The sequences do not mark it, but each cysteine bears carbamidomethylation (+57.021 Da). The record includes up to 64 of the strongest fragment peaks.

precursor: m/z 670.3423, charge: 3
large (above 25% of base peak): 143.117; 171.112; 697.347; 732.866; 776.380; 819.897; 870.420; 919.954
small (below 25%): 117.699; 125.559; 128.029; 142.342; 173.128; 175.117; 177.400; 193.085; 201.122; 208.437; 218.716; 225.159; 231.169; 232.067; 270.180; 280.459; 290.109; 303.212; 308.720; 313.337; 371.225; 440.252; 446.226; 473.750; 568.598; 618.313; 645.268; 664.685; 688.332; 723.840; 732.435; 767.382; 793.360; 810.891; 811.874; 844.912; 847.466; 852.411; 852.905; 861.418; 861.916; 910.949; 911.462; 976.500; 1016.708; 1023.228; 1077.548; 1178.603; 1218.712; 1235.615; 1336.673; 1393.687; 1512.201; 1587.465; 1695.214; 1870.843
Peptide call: GIVTSSAGTGTTEDTEAKKR 0.99
Mods: none | Theoretical neutral mass: 2008.0073 Da | Matched intensity: 84% | Taxon: Homo sapiens | Measured neutral mass: 2008.005 Da | Order not shown by the fragments: G1-I2, T15-K18
Fragment assignments: 175.117 is y_1 +R | 303.212 is y_2 +K | 732.435 is y_6 | 847.466 is y_7 +D | 976.500 is y_8 +E | 1077.548 is y_9 +T | 1178.603 is y_10 +T | 1235.615 is y_11 +G | 618.313 is y_11 2+ | 1336.673 is y_12 +T | 1393.687 is y_13 +G | 697.347 is y_13 2+ | 732.866 is y_14 2+ +A | 776.380 is y_15 2+ +S | 819.897 is y_16 2+ +S | 870.420 is y_17 2+ +T | 919.954 is y_18 2+ +V | 171.112 is b_2 +GI | 270.180 is b_3 +V | 371.225 is b_4 +T | 767.382 is y_15-H2O 2+ | 810.891 is y_16-H2O 2+ | 861.418 is y_17-H2O 2+ | 910.949 is y_18-H2O 2+ | 440.252 is b_5-H2O | 143.117 is a_2 | 173.128 is int. VT-CO | 201.122 is int. VT | 861.916 is y_17-H2O 2+ isotope

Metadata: The biological material was derived from Homo sapiens. Peptide fragmentation: HCD.